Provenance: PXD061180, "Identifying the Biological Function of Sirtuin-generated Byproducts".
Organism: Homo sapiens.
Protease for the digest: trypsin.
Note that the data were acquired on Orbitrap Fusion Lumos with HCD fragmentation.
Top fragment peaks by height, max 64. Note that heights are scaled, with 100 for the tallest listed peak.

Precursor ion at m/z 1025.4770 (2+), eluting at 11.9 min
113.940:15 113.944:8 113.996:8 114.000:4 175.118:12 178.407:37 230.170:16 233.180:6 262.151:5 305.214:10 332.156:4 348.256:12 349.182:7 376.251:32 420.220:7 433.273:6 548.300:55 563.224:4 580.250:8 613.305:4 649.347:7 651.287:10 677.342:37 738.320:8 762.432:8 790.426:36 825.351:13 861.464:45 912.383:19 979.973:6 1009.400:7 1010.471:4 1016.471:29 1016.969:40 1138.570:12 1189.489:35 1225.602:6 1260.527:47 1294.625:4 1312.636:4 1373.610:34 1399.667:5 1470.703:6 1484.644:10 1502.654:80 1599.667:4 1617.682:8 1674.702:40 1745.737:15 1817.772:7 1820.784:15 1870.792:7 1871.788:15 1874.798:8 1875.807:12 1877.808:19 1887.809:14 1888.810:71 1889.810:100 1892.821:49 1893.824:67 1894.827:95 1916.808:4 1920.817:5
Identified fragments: y(1) at 175.118, y(2) at 262.151, y(3) at 349.182, y(4) at 420.220, y(5) at 580.250, y(6) at 651.287, y(7) at 738.320, y(8) at 825.351, y(9) at 912.383, y(11) at 1189.489, y(12) at 1260.527, y(13) at 1373.610, y(14) at 1502.654, y(15) at 1617.682, y(16) at 1674.702, b(1) at 376.251, b(2) at 433.273, b(3) at 548.300, b(4) at 677.342, b(5) at 790.426, b(6) at 861.464, b(8) at 1138.570, b(9) at 1225.602, b(10) at 1312.636, b(11) at 1399.667, b(12) at 1470.703, y(3)-NH3 at 332.156, y(5)-NH3 at 563.224, y(10)-NH3 at 1009.400, y(14)-H2O at 1484.644, y(15)-H2O at 1599.667, b(10)-H2O at 1294.625, a(1) at 348.256, a(4) at 649.347, a(5) at 762.432, precursor-H2O²⁺ at 1016.471, precursor-NH3²⁺ at 1016.969, cleaved tag at 305.214
Putative peptide: (tmtpro)-AGDELAYNSSSAC(cam)ASSR (99%)
Modifications: a TMTpro tag on the N-terminus and carbamidomethylation on C13
Chemical formula: C76[13C]7H133N23[15N]2O33S
Calculated monoisotopic mass: 2048.9394 Da
Intensity explained: 54%
Backbone bonds with an ion: 15 of 16
Protein match: CDK2-associated and cullin domain-containing protein 1 (CACUL1, Q86Y37)
Observed mass: 2048.939 Da
Order not fixed by the main ion series: Y7-N8